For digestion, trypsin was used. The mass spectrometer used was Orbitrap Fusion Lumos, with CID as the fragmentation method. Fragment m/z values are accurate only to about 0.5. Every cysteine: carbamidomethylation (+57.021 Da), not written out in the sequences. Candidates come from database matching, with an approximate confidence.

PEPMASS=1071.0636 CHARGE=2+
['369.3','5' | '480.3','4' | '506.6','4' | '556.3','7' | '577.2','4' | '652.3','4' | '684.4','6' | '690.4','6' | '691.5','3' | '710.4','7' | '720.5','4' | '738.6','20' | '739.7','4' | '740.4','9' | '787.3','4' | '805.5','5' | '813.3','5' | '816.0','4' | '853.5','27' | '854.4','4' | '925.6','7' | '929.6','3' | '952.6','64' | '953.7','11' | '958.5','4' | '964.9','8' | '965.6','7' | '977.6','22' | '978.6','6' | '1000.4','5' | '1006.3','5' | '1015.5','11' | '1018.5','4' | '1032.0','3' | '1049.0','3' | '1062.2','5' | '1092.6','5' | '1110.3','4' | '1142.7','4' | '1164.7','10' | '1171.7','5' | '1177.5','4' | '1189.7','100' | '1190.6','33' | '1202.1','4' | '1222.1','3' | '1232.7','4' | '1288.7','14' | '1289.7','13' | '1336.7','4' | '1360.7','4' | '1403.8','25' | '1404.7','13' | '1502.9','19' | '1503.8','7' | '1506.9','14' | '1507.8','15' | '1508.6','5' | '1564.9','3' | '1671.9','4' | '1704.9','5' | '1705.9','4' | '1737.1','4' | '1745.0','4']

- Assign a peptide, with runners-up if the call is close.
  #1 LVALNKVDVPDGDDLAEMVK [0.99]

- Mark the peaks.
  369.3 a4
690.4 y6
691.5 y6+i
720.5 b7-18
738.6 b7
739.7 b7+i
805.5 y7
816.0 y15^2
853.5 b8
854.4 b8+i
929.6 y17^2
952.6 b9
953.7 b9+i
977.6 y9
978.6 y9+i
1062.2 precursor-18^2
1092.6 y10
1164.7 b11
1171.7 y11-18
1189.7 y11
1190.6 y11+i
1288.7 y12
1289.7 y12+i
1336.7 b13
1403.8 y13
1404.7 y13+i
1502.9 y14
1503.8 y14+i
1564.9 b15
1745.0 y16

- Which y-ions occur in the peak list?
  y6, y7, y9, y10, y11, y12, y13, y14, y15, y16 and y17.

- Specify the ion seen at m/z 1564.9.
  For m/z 1564.9, the assignment is b15: the first 15 residues (LVALNKVDVPDGDDL), charge 1+.

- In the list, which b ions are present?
  b7, b8, b9, b11, b13 and b15.

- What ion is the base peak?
  The peak at m/z 1189.7 belongs to y11, i.e. the last 11 residues (PDGDDLAEMVK), charge 1+.